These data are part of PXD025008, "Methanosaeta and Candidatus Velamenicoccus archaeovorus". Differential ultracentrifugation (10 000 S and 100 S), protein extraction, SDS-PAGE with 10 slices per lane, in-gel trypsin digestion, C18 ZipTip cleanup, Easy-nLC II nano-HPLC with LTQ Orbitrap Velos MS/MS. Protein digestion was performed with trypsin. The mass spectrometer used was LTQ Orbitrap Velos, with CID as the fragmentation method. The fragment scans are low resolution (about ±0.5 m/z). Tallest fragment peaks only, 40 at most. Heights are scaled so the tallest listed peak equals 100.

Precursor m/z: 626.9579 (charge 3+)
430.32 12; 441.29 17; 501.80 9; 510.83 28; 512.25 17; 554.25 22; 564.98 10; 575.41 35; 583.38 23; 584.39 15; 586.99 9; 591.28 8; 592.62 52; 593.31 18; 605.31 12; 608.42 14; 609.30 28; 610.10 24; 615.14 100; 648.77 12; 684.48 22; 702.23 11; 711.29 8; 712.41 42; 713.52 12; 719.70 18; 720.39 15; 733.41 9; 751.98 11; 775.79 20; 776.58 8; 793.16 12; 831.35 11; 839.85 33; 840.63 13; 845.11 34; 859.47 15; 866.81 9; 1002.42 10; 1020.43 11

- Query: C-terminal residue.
  K, lysine.

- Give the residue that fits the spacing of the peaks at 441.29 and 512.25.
  gap=70.96; residue=alanine (A); residue mass=71.04

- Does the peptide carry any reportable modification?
  Yes, specifically oxidation on M6.

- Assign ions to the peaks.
  y3 at 441.29, y4 at 512.25, y5 at 583.38, y6 at 712.41, y7 at 859.47, y11++ at 609.30, b6 at 605.31, b8 at 733.41, b11 at 1020.43, b11++ at 510.83, b13++ at 648.77, b14++ at 684.48, y16-H2O++ at 845.11, b11-H2O at 1002.42, b11-H2O++ at 501.80, b12-H2O++ at 575.41, y7++ or a5 at 430.32, y6 M+1 at 713.52

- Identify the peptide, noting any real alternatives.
  ATGEVM(+15.99)GAADTFEAAFFK (very high)